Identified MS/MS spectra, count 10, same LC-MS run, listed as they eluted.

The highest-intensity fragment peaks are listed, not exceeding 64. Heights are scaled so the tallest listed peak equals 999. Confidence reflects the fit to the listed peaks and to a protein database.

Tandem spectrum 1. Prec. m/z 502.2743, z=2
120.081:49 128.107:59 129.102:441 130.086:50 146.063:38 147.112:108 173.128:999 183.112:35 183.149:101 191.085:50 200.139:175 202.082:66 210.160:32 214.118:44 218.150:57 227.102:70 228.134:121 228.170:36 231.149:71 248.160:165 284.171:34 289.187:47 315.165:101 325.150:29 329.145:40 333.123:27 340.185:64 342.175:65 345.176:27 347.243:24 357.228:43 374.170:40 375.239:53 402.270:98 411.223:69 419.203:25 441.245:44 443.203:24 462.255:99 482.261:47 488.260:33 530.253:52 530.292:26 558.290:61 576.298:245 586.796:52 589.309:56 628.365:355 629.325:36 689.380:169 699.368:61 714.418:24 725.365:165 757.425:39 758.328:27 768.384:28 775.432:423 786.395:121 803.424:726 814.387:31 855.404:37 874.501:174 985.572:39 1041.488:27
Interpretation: SININVDTK (confidence 0.99)
Fragment matches:
a(2) 173.128
y(7) 803.424
y(1)-18 129.102
y(5) 576.298
internal-IN-28 200.139
y(6) 689.380
y(2) 248.160
y(7)-17 786.395
internal-IN 228.134
y(1) 147.112
b(3) 315.165
y(4) 462.255
b(4)-17 411.223
internal-NIN 342.175
y(5)-18 558.290
y(1)-17 130.086
internal-NV 214.118
internal-NINV 441.245
internal-NVD 329.145
b(2)-18 183.112
y(3)-18 345.176
Further peaks fit a co-eluting peptide: KVFPELAAK, 2+, precursor 501.80. Ions: y(2) 218.150, b(2) 228.170, y(3) 289.187, b(3) 375.239, y(4) 402.270, y(6) 628.365, b(6) 714.418, y(7) 775.432, y(8) 874.501

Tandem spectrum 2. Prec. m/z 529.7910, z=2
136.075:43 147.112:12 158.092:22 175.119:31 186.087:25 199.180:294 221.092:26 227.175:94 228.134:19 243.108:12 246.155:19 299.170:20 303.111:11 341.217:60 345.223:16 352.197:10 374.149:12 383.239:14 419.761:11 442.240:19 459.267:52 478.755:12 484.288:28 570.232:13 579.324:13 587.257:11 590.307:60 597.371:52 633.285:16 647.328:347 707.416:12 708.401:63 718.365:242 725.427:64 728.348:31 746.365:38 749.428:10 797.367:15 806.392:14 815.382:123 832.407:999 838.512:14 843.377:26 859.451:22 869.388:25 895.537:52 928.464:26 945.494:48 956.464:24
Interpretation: LINAGMNVAR (confidence 0.99)
Fragment matches:
y(8) 832.407
y(6) 647.328
a(2) 199.180
y(7) 718.365
y(8)-17 815.382
b(2) 227.175
y(5) 590.307
b(3) 341.217
y(4) 459.267
y(9) 945.494
y(1) 175.119
y(9)-17 928.464
internal-NA 186.087
y(1)-17 158.092
internal-INA 299.170
internal-IN 228.134
y(4)-17 442.240
y(2) 246.155
y(3) 345.223
internal-NAG 243.108
internal-NAGM 374.149
internal-GMN 303.111
Further peaks fit a co-eluting peptide: YGIQLTHVK, 2+, precursor 529.80. Ions: y(1) 147.112, b(2) 221.092, y(3) 383.239, y(4) 484.288, y(5) 597.371, y(6) 725.427, y(7) 838.512, y(8) 895.537

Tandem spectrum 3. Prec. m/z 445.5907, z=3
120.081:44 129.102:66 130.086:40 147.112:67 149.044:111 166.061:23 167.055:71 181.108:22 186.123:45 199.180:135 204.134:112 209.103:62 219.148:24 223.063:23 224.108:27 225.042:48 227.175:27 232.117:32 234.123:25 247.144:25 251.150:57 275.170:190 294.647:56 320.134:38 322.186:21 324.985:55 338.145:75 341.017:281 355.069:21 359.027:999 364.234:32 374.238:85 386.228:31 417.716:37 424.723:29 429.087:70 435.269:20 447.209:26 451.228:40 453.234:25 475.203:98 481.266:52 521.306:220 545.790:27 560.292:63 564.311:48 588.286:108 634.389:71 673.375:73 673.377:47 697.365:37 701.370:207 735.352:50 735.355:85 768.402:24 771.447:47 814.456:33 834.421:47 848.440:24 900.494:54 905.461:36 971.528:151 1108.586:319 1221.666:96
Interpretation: ILHAEHIFVAGK (confidence 0.99)
Fragment matches:
y(10) 1108.586
y(5) 521.306
b(6) 701.370
y(3) 275.170
y(9) 971.528
a(2) 199.180
y(2) 204.134
internal-HAEH 475.203
y(11) 1221.666
y(4) 374.238
internal-HAE 338.145
a(6) 673.375
y(6) 634.389
y(1) 147.112
y(1)-18 129.102
internal-HA 209.103
internal-LH 251.150
y(8) 900.494
b(8)^2 481.266
b(5) 564.311
y(7) 771.447
y(2)-18 186.123
F immonium 120.081
y(1)-17 130.086
internal-LHAE 451.228
internal-HAE-18 320.134
b(7) 814.456
b(3) 364.234
y(7)^2 386.228
b(2) 227.175
y(10)-18^2 545.790
internal-FV 247.144
internal-FV-28 219.148
internal-HA-28 181.108
internal-LHA 322.186
b(4) 435.269

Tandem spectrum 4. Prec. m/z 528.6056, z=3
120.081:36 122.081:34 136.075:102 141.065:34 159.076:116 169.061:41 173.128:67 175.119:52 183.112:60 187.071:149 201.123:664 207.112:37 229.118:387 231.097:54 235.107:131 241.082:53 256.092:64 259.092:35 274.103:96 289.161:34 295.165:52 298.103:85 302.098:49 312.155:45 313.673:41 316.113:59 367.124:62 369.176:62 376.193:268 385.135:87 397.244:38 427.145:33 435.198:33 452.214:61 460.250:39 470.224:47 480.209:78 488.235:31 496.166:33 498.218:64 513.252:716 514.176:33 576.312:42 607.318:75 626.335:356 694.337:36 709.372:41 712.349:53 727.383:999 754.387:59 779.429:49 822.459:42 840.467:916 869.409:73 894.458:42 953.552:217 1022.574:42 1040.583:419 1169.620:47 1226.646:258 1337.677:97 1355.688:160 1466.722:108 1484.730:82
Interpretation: VEEGESLLTIHSNR (confidence 0.99)
Fragment matches:
y(6) 727.383
y(7) 840.467
y(4) 513.252
a(2) 201.123
y(9) 1040.583
b(2) 229.118
y(5) 626.335
y(3) 376.193
y(11) 1226.646
y(8) 953.552
y(12) 1355.688
internal-EG 187.071
internal-EG-28 159.076
y(13)-18 1466.722
y(12)-18 1337.677
internal-GES 274.103
internal-EEG-18 298.103
y(13) 1484.730
internal-GES-18 256.092
internal-EEG 316.113
internal-EE-28 231.097
internal-EE-18 241.082
y(1) 175.119
y(10) 1169.620
y(7)-18 822.459
y(10)-18^2 576.312
y(9)-18 1022.574
internal-EG-18 169.061
y(5)^2 313.673
y(6)-18 709.372
internal-EE 259.092
y(2) 289.161

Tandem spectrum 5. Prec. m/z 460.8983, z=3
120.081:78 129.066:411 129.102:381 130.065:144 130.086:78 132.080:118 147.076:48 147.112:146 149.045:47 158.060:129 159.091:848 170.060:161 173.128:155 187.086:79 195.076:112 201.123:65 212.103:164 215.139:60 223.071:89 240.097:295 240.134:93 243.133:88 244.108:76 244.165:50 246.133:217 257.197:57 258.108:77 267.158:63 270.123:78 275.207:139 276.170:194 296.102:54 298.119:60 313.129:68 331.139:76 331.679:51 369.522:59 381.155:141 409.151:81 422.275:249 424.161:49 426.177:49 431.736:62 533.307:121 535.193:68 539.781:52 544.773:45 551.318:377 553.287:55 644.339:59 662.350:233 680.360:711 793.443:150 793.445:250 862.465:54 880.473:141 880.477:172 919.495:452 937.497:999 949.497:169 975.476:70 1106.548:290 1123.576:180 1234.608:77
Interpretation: EQWGSLEEFKK (confidence 0.99)
Fragment matches:
y(8) 937.497
W immonium 159.091
y(5) 680.360
y(8)-18 919.495
y(1)-18 129.102
y(4) 551.318
b(2)-18 240.097
y(9)-17 1106.548
y(6) 793.445
y(3) 422.275
y(5)-18 662.350
internal-FK 276.170
y(9) 1123.576
y(7) 880.477
internal-SL-28 173.128
y(1) 147.112
y(2) 275.207
y(4)-18 533.307
internal-LE 243.133
F immonium 120.081
y(1)-17 130.086
y(10)-17 1234.608
b(2) 258.108
internal-WGS 331.139
internal-WG 244.108
internal-WGS-18 313.129
internal-SL 201.123
y(4)-18^2 267.158
y(7)-18^2 431.736
internal-LE-28 215.139
y(2)-18 257.197
y(9)-18^2 553.287
y(7)-18 862.465
y(5)-18^2 331.679
b(3)-18 426.177

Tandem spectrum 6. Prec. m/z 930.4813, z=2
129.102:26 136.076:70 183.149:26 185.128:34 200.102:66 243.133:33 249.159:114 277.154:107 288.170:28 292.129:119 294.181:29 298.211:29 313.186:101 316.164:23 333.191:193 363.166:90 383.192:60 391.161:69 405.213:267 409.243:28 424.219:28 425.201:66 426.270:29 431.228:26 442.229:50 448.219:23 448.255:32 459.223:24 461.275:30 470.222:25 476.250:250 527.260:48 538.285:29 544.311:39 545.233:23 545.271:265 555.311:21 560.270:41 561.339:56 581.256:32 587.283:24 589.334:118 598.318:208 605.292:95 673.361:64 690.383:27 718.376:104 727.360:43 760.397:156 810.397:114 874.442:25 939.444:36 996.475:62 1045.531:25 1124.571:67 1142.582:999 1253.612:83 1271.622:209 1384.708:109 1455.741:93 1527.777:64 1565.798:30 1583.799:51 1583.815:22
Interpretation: LYQALEPLGDSKPDWK (confidence 0.99)
Fragment matches:
y(10) 1142.582
b(3) 405.213
y(4) 545.271
b(4) 476.250
y(11) 1271.622
internal-PLGDSK 598.318
y(2) 333.191
y(6) 760.397
internal-YQ 292.129
b(5) 589.334
a(2) 249.159
y(12) 1384.708
b(2) 277.154
b(6) 718.376
internal-QAL 313.186
y(13) 1455.741
internal-YQA 363.166
y(11)-18 1253.612
Y immonium 136.076
y(10)-18 1124.571
internal-QA 200.102
y(5) 673.361
b(14) 1527.777
internal-PLGD 383.192
a(5) 561.339
y(14) 1583.799
internal-QALE 442.229
y(4)-18 527.260
internal-AL 185.128
internal-LE 243.133
a(4) 448.255
y(14)-18 1565.798
a(6) 690.383
y(1)-18 129.102
y(9) 1045.531
internal-PLGDS 470.222
b(4)-17 459.223
y(3) 448.219
y(2)-17 316.164

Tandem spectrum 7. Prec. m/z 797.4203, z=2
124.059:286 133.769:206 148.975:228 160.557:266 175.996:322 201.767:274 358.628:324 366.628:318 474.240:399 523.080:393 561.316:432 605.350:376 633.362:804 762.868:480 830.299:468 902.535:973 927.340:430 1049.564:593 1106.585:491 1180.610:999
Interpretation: SNLVMM[Oxidation]GVLPLEFK (confidence 0.85); else something else (confidence 0.15)
Fragment matches:
y(10) 1180.610
y(8) 902.535
y(5) 633.362
y(9) 1049.564

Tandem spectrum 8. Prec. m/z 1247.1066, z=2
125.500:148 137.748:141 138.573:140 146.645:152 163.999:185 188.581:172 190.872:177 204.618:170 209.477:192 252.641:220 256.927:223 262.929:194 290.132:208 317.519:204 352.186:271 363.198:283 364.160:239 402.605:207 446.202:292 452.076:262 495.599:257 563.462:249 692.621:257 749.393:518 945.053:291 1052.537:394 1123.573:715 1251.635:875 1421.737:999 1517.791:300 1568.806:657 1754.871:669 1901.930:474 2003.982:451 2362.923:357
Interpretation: GGNYVTFGEFGLQATTTSWITSR (confidence 0.90)
Fragment matches:
y(13) 1421.737
y(11) 1251.635
y(10) 1123.573
y(16) 1754.871
y(14) 1568.806
y(6) 749.393
y(17) 1901.930
y(9) 1052.537
y(3) 363.198
internal-TTS 290.132

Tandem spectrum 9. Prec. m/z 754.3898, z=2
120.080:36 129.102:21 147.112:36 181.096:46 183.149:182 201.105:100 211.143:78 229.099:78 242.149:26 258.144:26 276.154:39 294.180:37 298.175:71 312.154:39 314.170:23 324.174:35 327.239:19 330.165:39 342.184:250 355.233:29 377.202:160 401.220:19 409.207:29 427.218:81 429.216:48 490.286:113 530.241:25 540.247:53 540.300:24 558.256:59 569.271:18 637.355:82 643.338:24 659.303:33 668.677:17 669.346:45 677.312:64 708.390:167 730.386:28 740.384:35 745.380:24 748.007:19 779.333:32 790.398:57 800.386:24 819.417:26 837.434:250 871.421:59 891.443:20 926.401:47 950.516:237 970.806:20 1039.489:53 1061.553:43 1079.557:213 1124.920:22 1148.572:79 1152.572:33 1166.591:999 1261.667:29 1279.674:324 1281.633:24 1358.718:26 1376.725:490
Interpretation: MPISELEAFLTEK (confidence 0.99)
Fragment matches:
y(10) 1166.591
y(12) 1376.725
y(11) 1279.674
b(3) 342.184
y(7) 837.434
y(8) 950.516
y(9) 1079.557
internal-PI-28 183.149
y(6) 708.390
y(3) 377.202
y(4) 490.286
a(2) 201.105
y(5) 637.355
internal-PISE 427.218
y(10)-18 1148.572
b(2) 229.099
internal-PI 211.143
internal-PIS 298.175
b(5) 558.256
b(8) 871.421
b(5)-18 540.247
b(4) 429.216
internal-PISELE 669.346
y(9)-18 1061.553
internal-ISE-18 312.154
y(2) 276.154
internal-ISE 330.165
F immonium 120.080
y(1) 147.112
b(3)-18 324.174
y(11)-18 1261.667
y(7)-18 819.417
y(2)-18 258.144
y(12)-18 1358.718
internal-PISEL 540.300
parent-18^2 745.380
b(7) 800.386
internal-LEA 314.170
y(1)-18 129.102
a(4) 401.220

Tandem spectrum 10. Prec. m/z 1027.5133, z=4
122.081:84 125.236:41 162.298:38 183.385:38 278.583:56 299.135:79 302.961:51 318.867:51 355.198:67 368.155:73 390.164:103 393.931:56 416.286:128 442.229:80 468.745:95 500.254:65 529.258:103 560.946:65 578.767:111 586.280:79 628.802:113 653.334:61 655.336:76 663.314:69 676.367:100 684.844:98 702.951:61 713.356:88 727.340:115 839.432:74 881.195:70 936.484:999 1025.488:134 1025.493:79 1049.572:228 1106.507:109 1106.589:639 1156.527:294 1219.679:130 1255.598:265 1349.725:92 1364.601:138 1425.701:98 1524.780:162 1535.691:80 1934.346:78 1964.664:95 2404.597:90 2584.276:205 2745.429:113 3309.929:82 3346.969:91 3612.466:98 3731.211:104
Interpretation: LAQESPVNADMVIGVPNSSLSAASGYAEEIGLPYEMGLVK (confidence 0.90)
Fragment matches:
y(8) 936.484
y(10) 1106.589
b(11) 1156.527
b(12) 1255.598
y(9) 1049.572
b(15) 1524.780
b(10) 1025.488
y(11) 1219.679
y(4) 416.286
internal-PYE 390.164
b(5) 529.258
y(6) 676.367
b(14) 1425.701
y(8)^2 468.745
b(4) 442.229
internal-PNS 299.135
internal-PNSSLS 586.280
b(8) 839.432

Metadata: The biological source of the sample is Staphylococcus aureus. The study asks how host-mediated stress (acidic pH, neutrophils, murine abscesses) and antibiotic treatment promote antibiotic-tolerant persisters in Staphylococcus aureus. Proteomics of insoluble protein fractions was used to link protein aggregation with dormancy and regrowth. Sample details: extract: insoluble protein fraction, trypsin digest. Digestion enzyme: trypsin. Spectra from Q Exactive.